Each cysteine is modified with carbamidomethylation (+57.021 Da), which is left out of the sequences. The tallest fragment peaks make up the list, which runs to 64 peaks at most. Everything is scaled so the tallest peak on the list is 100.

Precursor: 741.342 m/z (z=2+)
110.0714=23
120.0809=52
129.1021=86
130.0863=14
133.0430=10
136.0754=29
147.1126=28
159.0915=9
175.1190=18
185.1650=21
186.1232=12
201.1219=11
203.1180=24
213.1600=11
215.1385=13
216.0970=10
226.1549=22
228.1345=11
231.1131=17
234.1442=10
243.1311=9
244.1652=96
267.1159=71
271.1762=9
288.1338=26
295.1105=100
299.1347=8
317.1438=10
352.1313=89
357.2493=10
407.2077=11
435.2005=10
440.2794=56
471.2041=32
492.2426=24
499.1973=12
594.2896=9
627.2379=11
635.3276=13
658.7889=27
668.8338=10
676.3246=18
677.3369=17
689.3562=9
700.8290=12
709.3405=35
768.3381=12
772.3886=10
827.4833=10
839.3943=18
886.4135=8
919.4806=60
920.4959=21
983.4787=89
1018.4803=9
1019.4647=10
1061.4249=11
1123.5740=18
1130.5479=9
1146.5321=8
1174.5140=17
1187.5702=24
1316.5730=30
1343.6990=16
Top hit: M[+15.9949]FGFPNHMM[+15.9949]LPK (65%); M[+15.9949]FGFPNHM[+15.9949]MLPK (35%)
These differ only in where the modification sits.
Neutral mass: 1480.669 Da
Peak labels, taking the likeliest candidate:
295.11: b2
244.17: y2
983.48: y8
352.13: b3
129.10: y1-H2O
267.12: a2
919.48: y8-CH4SO
120.08: immonium F
709.34: parent-CH4SO²⁺
471.20: a4
147.11: y1
288.13: b3-CH4SO
492.24: y8²⁺
1187.57: y10
110.07: immonium H
226.15: y2-H2O
1123.57: y10-CH4SO
231.11: b2-CH4SO
1174.51: b10-CH4SO
130.09: y1-NH3
635.33: y5
499.20: b4
627.24: int(PNHMM[+15.9949])
1061.42: b9-CH4SO
435.20: y7-NH3²⁺
357.25: y3
772.39: y6
594.29: y10²⁺
1130.55: y9

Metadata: The sample was sourced from Nasonia vitripennis. The protease here was trypsin. Measurements were performed with Q Exactive HF as the instrument.